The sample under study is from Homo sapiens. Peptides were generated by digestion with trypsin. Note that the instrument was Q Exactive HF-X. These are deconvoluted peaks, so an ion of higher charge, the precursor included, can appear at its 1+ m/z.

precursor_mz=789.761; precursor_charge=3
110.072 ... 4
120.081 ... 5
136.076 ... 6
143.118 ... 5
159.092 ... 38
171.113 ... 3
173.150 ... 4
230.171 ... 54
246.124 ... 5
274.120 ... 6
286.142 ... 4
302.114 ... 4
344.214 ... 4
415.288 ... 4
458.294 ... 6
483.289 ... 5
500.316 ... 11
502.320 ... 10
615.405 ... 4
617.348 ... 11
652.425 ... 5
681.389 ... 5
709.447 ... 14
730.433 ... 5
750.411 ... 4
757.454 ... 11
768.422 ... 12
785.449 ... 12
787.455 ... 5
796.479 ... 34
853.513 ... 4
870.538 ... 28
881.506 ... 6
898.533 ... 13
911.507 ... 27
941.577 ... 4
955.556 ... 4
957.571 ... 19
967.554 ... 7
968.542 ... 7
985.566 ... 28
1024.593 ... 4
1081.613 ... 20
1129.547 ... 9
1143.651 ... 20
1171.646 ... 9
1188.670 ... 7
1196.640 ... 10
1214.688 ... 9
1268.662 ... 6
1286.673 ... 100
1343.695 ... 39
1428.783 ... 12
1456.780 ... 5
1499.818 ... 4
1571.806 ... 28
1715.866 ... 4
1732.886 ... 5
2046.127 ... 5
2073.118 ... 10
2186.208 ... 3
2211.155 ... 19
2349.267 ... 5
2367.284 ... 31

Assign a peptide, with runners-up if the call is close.
(+229.16)-NRPTSISWDGLDSGK(+229.16)LY
Posterior probability: 99%
Lower-ranked matches: n/a

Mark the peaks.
{"b9": 1286.673, "intact tag": 230.171, "b10": 1343.695, "Imm-W": 159.092, "y5": 796.479, "p": 2367.284, "b7": 985.566, "a6": 870.538, "b12": 1571.806, "y6": 911.507, "y8": 1081.613, "a8": 1143.651, "a7": 957.571, "y4": 709.447, "b6": 898.533, "b5": 785.449, "a11": 1428.783, "b5-NH3": 768.422, "internal DSGK(+229.16)": 617.348, "a5": 757.454, "b2": 500.316, "internal SGK(+229.16)": 502.320, "y9": 1196.640, "b15": 2073.118, "b8": 1171.646, "b7-H2O": 967.554, "b7-NH3": 968.542, "Imm-Y": 136.076, "internal SW": 274.120, "b9-H2O": 1268.662, "b6-NH3": 881.506, "b11": 1456.780, "b2-NH3": 483.289, "b4-NH3": 681.389, "internal GL-CO": 143.118, "y3": 652.425, "internal SW-CO": 246.124, "internal SGK(+229.16)L": 615.405, "internal PTS": 286.142, "b1": 344.214, "y7": 1024.593, "internal GK(+229.16)": 415.288, "internal WD": 302.114, "b14": 1715.866, "b16": 2186.208, "internal GL": 171.113}

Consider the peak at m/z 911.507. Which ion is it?
m/z 911.507, ion y6, the last 6 residues (DSGKLY), charge 1+.

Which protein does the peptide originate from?
Phosphatidylethanolamine-binding protein 1 (PEBP1, P30086), residues 48 to 64.

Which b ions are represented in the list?
b1, b2, b5, b6, b7, b8, b9, b10, b11, b12, b14, b15 and b16.